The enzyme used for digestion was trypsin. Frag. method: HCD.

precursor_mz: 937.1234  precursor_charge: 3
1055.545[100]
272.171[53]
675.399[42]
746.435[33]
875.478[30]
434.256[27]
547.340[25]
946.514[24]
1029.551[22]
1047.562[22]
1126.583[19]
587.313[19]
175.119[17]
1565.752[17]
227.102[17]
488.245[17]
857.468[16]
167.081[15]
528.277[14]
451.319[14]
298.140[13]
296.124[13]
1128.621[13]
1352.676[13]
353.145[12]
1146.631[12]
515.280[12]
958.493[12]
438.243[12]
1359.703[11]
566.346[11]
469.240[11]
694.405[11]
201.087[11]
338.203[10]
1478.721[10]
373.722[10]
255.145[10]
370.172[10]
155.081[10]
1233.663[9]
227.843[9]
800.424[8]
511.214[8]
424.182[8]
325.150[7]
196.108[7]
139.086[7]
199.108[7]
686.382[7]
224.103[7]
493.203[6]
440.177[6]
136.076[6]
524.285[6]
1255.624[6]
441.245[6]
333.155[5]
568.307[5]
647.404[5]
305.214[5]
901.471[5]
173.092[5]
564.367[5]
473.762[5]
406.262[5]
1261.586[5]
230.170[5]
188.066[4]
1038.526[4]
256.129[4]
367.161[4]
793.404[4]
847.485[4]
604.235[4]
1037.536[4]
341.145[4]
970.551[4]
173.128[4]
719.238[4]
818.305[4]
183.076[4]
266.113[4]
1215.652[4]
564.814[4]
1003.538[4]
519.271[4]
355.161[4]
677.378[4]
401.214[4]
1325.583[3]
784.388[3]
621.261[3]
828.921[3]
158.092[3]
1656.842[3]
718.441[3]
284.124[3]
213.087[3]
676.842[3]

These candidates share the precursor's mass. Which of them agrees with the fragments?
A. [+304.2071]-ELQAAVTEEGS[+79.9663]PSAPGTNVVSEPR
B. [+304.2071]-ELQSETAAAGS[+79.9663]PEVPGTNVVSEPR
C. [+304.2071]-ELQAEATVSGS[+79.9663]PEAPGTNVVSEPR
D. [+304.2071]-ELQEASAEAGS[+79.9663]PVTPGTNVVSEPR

(C)
Matched b and y ions per candidate: 17 for A, 14 for B, 24 for C and 15 for D.

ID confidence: high
Peak identities: 155.08 is PG internal, 158.09 is y1-NH3, 173.09 is AT internal, 175.12 is y1, 183.08 is AE-H2O internal, 199.11 is PE-CO internal, 201.09 is AE internal, 227.10 is PE internal, 255.15 is y2-NH3, 256.13 is PGT internal, 272.17 is y2, 298.14 is PEA internal, 305.21 is tag ion, 355.16 is EAPG internal, 370.17 is PGTN internal, 401.21 is y3, 406.26 is a1, 434.26 is b1, 469.24 is PGTNV internal, 488.25 is y4, 519.27 is y10-H2O++, 528.28 is y10++, 547.34 is b2, 568.31 is PGTNVV internal, 587.31 is y5, 647.40 is a3, 675.40 is b3, 676.84 is y13++, 686.38 is y6, 718.44 is a4, 746.44 is b4, 800.42 is y7, 847.49 is a5, 857.47 is b5-H2O, 875.48 is b5, 901.47 is y8, 946.51 is b6, 958.49 is y9, 1029.55 is b7-H2O, 1037.54 is y10-H2O, 1038.53 is y10-NH3, 1047.56 is b7, 1055.55 is y10, 1126.58 is y11, 1128.62 is b8-H2O, 1146.63 is b8, 1215.65 is b9-H2O, 1233.66 is b9, 1255.62 is y12, 1352.68 is y13, 1359.70 is b11-H3PO4, 1478.72 is y15-H3PO4, 1565.75 is y16-H3PO4, 1656.84 is b14-H3PO4